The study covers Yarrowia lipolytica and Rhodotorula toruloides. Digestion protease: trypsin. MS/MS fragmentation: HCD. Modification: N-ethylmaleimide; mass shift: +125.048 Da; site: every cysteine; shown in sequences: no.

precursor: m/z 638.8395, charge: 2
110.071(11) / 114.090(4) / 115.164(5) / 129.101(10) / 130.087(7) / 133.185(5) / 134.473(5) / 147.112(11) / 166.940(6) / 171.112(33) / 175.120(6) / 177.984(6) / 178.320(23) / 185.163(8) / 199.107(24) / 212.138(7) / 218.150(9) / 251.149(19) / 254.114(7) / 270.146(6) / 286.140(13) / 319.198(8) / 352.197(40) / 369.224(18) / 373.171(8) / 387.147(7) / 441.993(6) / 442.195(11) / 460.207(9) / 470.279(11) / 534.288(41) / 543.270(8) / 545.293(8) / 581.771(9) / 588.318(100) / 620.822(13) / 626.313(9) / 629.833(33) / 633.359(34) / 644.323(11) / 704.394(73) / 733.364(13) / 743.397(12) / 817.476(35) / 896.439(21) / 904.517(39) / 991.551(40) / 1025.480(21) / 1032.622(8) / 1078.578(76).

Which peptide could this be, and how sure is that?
{"TPSSSLAVSQTAK": 0.99}

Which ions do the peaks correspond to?
129.101 y1-H2O | 130.087 y1-NH3 | 147.112 y1 | 171.112 a2 | 199.107 b2 | 218.150 y2 | 286.140 b3 | 319.198 y3 | 373.171 b4 | 442.195 b5-H2O | 460.207 b5 | 534.288 y5 | 588.318 y12++ | 626.313 b7-H2O | 629.833 parent-H2O++ | 633.359 y6 | 644.323 b7 | 704.394 y7 | 743.397 b8 | 817.476 y8 | 904.517 y9 | 991.551 y10 | 1078.578 y11

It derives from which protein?
Proteophosphoglycan ppg4 (AAT19DRAFT_8665, A0A2T0AHV2, Rhodotorula toruloides), residues 312 to 324 (not unique: other genes encoding it, 1).

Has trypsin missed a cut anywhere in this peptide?
There are none.